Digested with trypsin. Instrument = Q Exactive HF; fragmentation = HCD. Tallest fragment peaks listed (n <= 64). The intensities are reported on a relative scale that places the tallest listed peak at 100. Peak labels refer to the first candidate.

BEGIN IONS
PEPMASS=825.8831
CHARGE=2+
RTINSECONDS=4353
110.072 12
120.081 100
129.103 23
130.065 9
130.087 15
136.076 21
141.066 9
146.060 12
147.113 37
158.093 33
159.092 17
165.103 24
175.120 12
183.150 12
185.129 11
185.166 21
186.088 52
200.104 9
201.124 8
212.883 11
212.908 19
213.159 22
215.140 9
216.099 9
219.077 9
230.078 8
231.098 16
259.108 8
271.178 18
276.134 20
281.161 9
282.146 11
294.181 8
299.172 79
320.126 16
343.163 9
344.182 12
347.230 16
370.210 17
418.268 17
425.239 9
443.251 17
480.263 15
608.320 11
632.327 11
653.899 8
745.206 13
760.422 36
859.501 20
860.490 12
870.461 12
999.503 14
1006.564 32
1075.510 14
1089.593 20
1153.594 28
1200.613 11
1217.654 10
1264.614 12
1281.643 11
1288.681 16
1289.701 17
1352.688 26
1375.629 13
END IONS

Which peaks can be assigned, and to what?
147.113: y1+ +K | 294.181: y2+ +F | 480.263: y3+ +W | 608.320: y4+ +Q | 870.461: y6+ +YV | 999.503: y7+ +E | 1375.629: y10+ +DNF | 276.134: b2+ +FQ | 129.103: y1-H2O+ | 130.087: y1-NH3+ | 259.108: b2-NH3+ | 120.081: immonium F | 136.076: immonium Y | 159.092: immonium W

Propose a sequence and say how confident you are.
FQDNFEYVQWFK
Estimated confidence: 99%
Likely also present: NALAQM(+15.99)FVNEVASIK (2+, m/z 825.93): 186.088: b2+ | 299.172: b3+ | 347.230: y3+ | 370.210: b4+ | 418.268: y4+ | 760.422: y7+ | 1006.564: y9+ | 1153.594: y10+ | 1352.688: y12+